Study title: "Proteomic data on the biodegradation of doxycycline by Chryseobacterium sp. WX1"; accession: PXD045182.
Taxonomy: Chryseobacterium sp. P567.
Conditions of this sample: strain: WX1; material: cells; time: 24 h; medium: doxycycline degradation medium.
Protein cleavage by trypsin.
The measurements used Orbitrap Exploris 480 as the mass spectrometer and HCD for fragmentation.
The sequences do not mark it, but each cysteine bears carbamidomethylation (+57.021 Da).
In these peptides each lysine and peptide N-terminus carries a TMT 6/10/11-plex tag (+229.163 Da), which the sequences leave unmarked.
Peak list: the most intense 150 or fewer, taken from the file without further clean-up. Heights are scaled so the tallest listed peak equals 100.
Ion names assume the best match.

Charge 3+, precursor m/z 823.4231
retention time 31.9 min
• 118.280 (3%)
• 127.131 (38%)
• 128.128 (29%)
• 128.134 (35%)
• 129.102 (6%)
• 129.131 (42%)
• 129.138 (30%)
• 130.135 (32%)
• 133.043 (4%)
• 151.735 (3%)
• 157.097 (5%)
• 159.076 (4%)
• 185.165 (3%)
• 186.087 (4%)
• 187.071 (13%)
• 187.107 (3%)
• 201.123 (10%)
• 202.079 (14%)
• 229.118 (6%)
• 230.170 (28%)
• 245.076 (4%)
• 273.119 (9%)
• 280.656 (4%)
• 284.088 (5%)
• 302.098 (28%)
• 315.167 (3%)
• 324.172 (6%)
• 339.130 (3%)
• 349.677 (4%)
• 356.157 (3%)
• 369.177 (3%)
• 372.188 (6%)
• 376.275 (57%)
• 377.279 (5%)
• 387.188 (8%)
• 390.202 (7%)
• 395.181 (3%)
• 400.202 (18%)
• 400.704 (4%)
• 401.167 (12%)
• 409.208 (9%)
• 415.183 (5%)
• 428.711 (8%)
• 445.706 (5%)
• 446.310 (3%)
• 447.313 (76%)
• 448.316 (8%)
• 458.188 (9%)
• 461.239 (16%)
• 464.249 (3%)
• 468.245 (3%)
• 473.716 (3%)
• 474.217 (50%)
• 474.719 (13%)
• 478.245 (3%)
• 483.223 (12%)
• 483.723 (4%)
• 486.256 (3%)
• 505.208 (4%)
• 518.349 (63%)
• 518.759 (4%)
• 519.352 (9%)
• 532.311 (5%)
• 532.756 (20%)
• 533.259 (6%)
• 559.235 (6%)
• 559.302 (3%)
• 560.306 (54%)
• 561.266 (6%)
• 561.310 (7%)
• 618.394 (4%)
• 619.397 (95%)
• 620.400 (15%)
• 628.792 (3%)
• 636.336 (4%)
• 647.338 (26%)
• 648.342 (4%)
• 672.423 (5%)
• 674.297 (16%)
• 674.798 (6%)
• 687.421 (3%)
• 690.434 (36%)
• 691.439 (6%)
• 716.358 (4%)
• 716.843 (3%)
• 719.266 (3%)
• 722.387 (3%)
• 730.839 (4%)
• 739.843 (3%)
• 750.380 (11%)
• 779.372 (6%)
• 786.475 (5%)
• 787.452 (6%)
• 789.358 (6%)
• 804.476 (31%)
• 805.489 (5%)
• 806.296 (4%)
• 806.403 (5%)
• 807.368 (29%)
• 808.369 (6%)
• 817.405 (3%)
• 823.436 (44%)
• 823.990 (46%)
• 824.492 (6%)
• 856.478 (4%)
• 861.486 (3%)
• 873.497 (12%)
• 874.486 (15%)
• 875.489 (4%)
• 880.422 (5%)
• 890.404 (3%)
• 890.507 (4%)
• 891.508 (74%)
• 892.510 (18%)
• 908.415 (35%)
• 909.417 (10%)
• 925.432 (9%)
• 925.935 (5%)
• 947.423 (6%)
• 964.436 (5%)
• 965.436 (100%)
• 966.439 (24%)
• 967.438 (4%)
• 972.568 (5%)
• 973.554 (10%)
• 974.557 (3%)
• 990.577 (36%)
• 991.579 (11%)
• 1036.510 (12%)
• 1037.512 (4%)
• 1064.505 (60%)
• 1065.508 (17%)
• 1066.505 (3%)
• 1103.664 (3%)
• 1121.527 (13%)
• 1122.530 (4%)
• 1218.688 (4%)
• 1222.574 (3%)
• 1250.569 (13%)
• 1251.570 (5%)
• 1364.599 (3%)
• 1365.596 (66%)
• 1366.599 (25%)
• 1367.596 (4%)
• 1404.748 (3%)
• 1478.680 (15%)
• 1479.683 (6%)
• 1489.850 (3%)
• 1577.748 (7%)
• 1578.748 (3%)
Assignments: 127.131 = tag reporter, 128.128 = tag reporter, 128.134 = tag reporter, 129.102 = internal GV-CO, 129.131 = tag reporter, 129.138 = tag reporter, 130.135 = tag reporter, 133.043 = imm. C(cam), 157.097 = internal GV, 159.076 = internal TG, 186.087 = internal NA, 187.071 = internal GE, 187.107 = internal VS, 201.123 = internal DI-CO, 229.118 = internal DI, 230.170 = cleaved tag, 245.076 = internal ED, 273.119 = internal SNA, 284.088 = internal GED-H2O, 302.098 = internal GED, 315.167 = internal TGVG, 372.188 = internal VSNA, 376.275 = y1, 377.279 = y1 iso1, 390.202 = b1, 401.167 = internal VGED, 415.183 = internal GEDI, 447.313 = y2, 448.316 = y2 iso1, 461.239 = b2, 518.349 = y3, 519.352 = y3 iso1, 532.311 = a3, 560.306 = b3, 561.310 = b3 iso1, 619.397 = y4, 620.400 = y4 iso1, 647.338 = b4, 648.342 = b4 iso1, 672.423 = y5-H2O, 690.434 = y5, 691.439 = y5 iso1, 779.372 = a5, 787.452 = y6-NH3, 789.358 = b5-H2O, 804.476 = y6, 807.368 = b5, 808.369 = b5 iso1, 873.497 = y7-H2O, 874.486 = y7-NH3, 875.489 = y7-NH3 iso1, 880.422 = a6, 890.404 = b6-H2O, 891.508 = y7, 892.510 = y7 iso1, 908.415 = b6, 909.417 = b6 iso1, 947.423 = b7-H2O, 965.436 = b7, 966.439 = b7 iso1, 967.438 = b7 iso2, 972.568 = y8-H2O, 973.554 = y8-NH3, 974.557 = y8-NH3 iso1, 990.577 = y8, 991.579 = y8 iso1, 1036.510 = a8, 1037.512 = a8 iso1, 1064.505 = b8, 1065.508 = b8 iso1, 1066.505 = b8 iso2, 1103.664 = y9, 1121.527 = b9, 1122.530 = b9 iso1, 1218.688 = y10, 1222.574 = a10, 1250.569 = b10, 1251.570 = b10 iso1, 1365.596 = b11, 1366.599 = b11 iso1, 1367.596 = b11 iso2, 1404.748 = y12, 1478.680 = b12, 1479.683 = b12 iso1, 1577.748 = b13, 1578.748 = b13 iso1
Interpretation: CAVSCTGVGEDIVSNATAAK
Reliability: confident
Next best: none close
PTMs: only the fixed ones | Precursor mass error: +0.9 ppm | Share of listed intensity explained: 77% | Backbone bonds with an ion: 19 of 19 | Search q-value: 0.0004 | Measured neutral mass: 2467.247 Da | Order taken from the database: none